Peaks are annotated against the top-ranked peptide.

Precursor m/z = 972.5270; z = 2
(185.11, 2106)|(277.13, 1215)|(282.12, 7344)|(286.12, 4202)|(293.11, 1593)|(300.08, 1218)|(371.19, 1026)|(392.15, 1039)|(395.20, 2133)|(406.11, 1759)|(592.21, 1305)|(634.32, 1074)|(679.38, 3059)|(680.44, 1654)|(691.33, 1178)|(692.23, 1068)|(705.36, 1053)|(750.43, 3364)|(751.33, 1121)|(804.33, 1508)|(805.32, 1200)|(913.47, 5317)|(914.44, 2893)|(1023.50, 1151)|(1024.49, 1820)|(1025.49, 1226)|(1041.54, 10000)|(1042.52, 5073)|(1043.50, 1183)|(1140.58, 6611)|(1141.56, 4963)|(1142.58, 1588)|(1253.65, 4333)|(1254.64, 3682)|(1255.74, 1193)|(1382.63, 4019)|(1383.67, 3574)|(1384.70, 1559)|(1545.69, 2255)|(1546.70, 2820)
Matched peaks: 185.11 [y1], 282.12 [y2], 395.20 [y3], 679.38 [y6], 750.43 [y7], 913.47 [y8], 1041.54 [y9], 1140.58 [y10], 1253.65 [y11], 1382.63 [y12], 1545.69 [y13], 286.12 [b3], 691.33 [b6], 804.33 [b7], 1023.50 [y9-H2O], 1024.49 [y9-NH3], 371.19 [a4], 680.44 [y6 iso1], 751.33 [y7 iso1], 914.44 [y8 iso1], 1025.49 [y9-NH3 iso1], 1042.52 [y9 iso1], 1141.56 [y10 iso1], 1254.64 [y11 iso1], 1383.67 [y12 iso1]
Sequence: VADLYELVQYAGNIIPR(+10.01)
Confidence in the match: 99%
Formula: C83[13C]6H140N18[15N]4O26
Mass error: +0.1 ppm

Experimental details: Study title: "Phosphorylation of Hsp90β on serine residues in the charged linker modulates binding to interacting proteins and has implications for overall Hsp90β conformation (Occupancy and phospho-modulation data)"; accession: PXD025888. The sample was obtained from Homo sapiens. The data come from Orbitrap Fusion. Fragment m/z values are accurate only to about 0.5.